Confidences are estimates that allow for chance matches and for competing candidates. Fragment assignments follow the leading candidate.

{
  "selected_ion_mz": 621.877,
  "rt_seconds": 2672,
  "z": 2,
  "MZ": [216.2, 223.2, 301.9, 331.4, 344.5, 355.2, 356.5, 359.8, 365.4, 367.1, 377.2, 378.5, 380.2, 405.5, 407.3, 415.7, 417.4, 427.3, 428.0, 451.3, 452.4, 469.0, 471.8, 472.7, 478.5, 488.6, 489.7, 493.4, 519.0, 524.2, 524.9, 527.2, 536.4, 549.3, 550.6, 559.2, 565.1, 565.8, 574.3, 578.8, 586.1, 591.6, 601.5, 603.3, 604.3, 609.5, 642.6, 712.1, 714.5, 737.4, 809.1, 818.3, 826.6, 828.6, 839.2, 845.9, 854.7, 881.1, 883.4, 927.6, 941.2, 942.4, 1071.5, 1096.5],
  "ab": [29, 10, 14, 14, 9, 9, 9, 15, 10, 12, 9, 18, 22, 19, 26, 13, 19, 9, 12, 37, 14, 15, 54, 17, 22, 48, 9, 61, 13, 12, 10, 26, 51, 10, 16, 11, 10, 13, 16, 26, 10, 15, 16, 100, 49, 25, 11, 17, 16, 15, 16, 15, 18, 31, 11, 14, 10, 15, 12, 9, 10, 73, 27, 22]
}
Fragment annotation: y4 417.4; y5 +A 488.6; y6 +L 601.5; y7 +I 714.5; y8 +N 828.6; b6 642.6; b8 +LA 826.6; y5 isotope 489.7
Top hit: STLINILAGNVK
Match confidence: secure
Formula: C55H99N15O17
Theoretical neutral mass: 1241.7343 Da
Bond coverage: 5 of 11
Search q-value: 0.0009
Measured neutral mass: 1241.739 Da

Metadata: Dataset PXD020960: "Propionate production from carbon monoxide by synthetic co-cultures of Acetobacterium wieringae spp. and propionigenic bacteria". The study covers Acetobacterium wieringae and Anaerotignum neopropionicum DSM 3847. Experimental condition: strain: Acetobacterium wieringae strain JM + Anaerotignum neopropionicum DSM 3847; material: cell pellet; treatment: carbon monoxide with 20 mM acetate; medium: basal medium with 1 mM formate, 0.1 g/L yeast extract, 20 mM acetate, CO/N2/CO2 (50:30:20) headspace; time: day 15; extract: SDS lysate, in-gel trypsin digest; fraction: gel slice 3. enzyme=trypsin. The fragmentation method was CID, and the measurements were made on LTQ Orbitrap. Low-resolution MS/MS; allow 0.5 m/z on fragment masses.